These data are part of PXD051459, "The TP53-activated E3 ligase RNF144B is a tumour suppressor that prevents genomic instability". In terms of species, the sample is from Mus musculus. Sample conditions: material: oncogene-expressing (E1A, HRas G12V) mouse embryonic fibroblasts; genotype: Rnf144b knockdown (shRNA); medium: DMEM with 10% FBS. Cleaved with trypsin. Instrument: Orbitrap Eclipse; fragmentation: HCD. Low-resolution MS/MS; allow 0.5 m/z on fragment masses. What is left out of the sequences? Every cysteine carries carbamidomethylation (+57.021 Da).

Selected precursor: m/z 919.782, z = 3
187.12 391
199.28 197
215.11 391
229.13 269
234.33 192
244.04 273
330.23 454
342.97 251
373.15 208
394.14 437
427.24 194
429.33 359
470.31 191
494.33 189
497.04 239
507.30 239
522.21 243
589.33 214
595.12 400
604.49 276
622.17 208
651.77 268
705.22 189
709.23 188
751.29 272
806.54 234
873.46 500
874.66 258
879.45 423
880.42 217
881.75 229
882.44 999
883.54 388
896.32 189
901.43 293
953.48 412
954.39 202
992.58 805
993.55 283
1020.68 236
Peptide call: AAEHILEDLITIDVENVMEDICSK
Match confidence: 0.90
Alternative assignments: -
Matched intensity: 42%; Cleavages seen: 10 of 23; Protein match: Nuclear pore complex protein Nup160 (Nup160, Q9Z0W3)
Peak assignments:
- 882.44: y7+
- 992.58: b9+
- 394.14: y3+
- 879.45: b8+
- 993.55: b9+ iso1
- 244.04: a3+
- 751.29: y6+
- 522.21: b5+
- 507.30: y4+
- 497.04: b9++
- 880.42: b8+ iso1
- 622.17: y5+
- 234.33: y2+
- 494.33: a5+
- 896.32: y23+++